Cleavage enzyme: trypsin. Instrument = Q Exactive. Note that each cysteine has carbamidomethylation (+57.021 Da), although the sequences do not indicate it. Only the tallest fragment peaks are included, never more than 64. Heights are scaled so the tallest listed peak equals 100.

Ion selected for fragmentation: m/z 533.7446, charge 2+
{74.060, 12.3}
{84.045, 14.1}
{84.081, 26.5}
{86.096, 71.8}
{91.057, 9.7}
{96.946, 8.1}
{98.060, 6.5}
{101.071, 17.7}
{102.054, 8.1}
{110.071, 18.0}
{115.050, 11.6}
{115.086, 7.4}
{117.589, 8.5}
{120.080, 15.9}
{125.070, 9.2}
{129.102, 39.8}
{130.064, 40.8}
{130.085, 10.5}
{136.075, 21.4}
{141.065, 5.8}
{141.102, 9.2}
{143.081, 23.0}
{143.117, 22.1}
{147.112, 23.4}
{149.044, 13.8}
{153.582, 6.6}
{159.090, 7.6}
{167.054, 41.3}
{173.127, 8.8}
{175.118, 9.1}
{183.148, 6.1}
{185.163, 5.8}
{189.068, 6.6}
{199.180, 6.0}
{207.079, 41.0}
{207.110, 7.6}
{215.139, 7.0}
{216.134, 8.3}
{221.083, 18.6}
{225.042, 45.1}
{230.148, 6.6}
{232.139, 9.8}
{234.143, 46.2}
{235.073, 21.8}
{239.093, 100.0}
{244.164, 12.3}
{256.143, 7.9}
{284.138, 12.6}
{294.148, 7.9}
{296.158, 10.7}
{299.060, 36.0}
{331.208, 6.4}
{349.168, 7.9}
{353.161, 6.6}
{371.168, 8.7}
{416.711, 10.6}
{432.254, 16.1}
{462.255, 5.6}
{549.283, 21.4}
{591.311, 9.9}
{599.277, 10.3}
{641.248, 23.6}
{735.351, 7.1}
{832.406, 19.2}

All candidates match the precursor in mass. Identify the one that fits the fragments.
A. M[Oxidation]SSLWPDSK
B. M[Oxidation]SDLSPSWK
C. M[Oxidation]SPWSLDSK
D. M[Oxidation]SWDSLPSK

M[Oxidation]SPWSLDSK, labeled C. Matching the b and y ions to the spectrum gives 6 for A, 4 for B, 8 for C and 5 for D.

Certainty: 99%
Peak assignments: 84.081 [imm(K-NH3)] | 86.096 [imm(L/I)] | 129.102 [y1-H2O+] | 130.085 [y1-NH3+] | 147.112 [y1+] | 159.090 [imm(W)] | 207.079 [a2+] | 216.134 [y2-H2O+] | 234.143 [y2+] | 235.073 [b2+] | 349.168 [y3+] | 353.161 [internal SPW-H2O] | 371.168 [internal SPW] | 416.711 [y7++] | 462.255 [y4+] | 549.283 [y5+] | 599.277 [internal PWSLD] | 735.351 [y6+] | 832.406 [y7+]